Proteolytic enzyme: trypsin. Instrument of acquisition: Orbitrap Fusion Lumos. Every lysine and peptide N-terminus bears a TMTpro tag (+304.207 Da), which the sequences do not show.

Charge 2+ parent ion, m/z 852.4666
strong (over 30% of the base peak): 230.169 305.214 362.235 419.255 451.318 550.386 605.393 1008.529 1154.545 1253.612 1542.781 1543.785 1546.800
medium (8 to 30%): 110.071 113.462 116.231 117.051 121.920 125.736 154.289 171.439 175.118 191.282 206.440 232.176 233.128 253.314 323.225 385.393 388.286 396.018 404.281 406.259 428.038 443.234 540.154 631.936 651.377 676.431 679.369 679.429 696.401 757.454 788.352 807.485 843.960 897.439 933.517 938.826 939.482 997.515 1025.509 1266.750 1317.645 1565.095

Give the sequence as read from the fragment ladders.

With a charge of 2+, the precursor at m/z 852.4666 amounts to 1702.919 Da as a neutral molecule.

The y ions, taken from the C-terminus, build up from water plus a proton (19.018):
y1 451.318: +432.300 = K(+304.21)
y2 550.386: +99.068 = V
y3 679.429: +129.043 = E
y4 807.485: +128.056 = Q
Remainder from the last y ion to MH+: 896.44 = residues left unassigned

We read the b series from the N-terminus, starting from a proton (1.007):
b1 362.235: +361.228 = G with the terminal +304.21
b2 419.255: +57.020 = G
b4 679.369: +260.114 = a gap (could be L/I + M(+15.99), or P + Y, in either order)
b? 897.439: +218.070 = a gap (could be A + M(+15.99), or M + S, in either order)
b? 1154.545: +257.106 = a gap (could be A + W, or E + Q, in either order)
b? 1253.612: +99.067 = V
Subtract the last b ion from the whole peptide (MH+, less water): 432.30 = K(+304.21)

These singly charged ions give only part of the sequence: GG(260.114 Da)(218.070 Da)QEVK.

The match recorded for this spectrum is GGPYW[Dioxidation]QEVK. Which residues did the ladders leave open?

PY weighs 260.116, for the gap of 260.114.
W[Dioxidation] weighs 218.069, for the gap of 218.070.
Its calculated mass is 1702.918 Da, and the precursor gives 1702.919.

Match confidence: probable, 90%
Matched peaks:
ion	m/z
y1+	451.318
y2+	550.386
y3+	679.429
y4+	807.485
b1+	362.235
b2+	419.255
b4+	679.369
b5+	897.439
b7+	1154.545
b8+	1253.612
y5-NH3+	1008.529
a4+	651.377
intact tag	305.214